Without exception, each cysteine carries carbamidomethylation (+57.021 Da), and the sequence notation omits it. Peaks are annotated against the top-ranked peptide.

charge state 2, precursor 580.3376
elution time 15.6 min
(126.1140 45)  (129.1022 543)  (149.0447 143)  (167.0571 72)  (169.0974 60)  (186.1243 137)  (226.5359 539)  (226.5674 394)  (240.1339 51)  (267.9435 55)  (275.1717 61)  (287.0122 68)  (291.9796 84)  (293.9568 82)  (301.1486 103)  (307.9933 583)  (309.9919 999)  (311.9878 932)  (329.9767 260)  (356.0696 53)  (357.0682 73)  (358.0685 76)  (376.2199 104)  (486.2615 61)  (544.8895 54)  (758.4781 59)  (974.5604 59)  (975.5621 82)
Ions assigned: {"129.1022": "y1-H2O", "169.0974": "b2-NH3", "186.1243": "b2", "275.1717": "y2", "301.1486": "b3", "376.2199": "y3", "758.4781": "y7", "974.5604": "y9"}
Candidates:
  GKDTAVVITQK (good, 90%)
Modifications: none
Formula: C50H90N14O17
Calculated mass: 1158.6608 Da
Precursor mass error: -0.2 ppm
Matched intensity: 19%
Order not shown by the fragments: G1-K2, A5-I8, Q10-K11

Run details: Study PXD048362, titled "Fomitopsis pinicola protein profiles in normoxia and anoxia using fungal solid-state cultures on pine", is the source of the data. The material is from Fomitopsis pinicola. Digestion of the proteins employed trypsin. Instrument = Orbitrap Exploris 480.